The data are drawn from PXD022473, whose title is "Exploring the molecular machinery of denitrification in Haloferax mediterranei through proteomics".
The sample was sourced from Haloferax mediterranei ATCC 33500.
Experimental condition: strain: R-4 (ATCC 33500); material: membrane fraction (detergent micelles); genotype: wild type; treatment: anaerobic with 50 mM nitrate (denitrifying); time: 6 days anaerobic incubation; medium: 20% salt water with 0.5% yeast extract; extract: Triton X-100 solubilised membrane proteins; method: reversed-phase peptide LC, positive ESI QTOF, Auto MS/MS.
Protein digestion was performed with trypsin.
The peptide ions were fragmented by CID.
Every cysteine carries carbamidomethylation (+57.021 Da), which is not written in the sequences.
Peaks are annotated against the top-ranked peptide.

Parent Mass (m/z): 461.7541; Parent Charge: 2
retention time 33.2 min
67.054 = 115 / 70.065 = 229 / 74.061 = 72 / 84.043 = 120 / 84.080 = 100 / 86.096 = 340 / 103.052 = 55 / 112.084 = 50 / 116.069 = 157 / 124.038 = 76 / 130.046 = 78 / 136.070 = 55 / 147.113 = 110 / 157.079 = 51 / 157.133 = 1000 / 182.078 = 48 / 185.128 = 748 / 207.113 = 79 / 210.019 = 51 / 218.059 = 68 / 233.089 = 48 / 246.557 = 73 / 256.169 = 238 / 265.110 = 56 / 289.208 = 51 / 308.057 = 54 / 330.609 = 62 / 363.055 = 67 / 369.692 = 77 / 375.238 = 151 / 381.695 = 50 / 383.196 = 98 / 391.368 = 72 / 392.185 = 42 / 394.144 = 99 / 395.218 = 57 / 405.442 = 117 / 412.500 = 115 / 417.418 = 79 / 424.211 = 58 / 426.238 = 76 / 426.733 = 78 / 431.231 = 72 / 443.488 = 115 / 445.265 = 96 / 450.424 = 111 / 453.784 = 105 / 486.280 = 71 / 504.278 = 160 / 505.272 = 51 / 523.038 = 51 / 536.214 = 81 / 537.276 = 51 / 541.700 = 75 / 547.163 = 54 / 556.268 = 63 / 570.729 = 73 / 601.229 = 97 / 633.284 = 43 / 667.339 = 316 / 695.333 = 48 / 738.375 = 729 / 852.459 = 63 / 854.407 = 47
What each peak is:
a2: 157.133
b2: 185.128
y6: 738.375
imm L/I: 86.096
y5: 667.339
b3: 256.169
y4: 504.278
y3: 375.238
y6^2: 369.692
y7^2: 426.238
imm T: 74.061
Interpretation: ALAYEVTR
Estimated confidence: 0.98
Modified residues: none
Calculated monoisotopic mass: 921.4920 Da
Error: +1.8 ppm
Matched intensity: 49%
Bonds covered: 5 of 7
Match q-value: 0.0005
Taxon: Haloferax mediterranei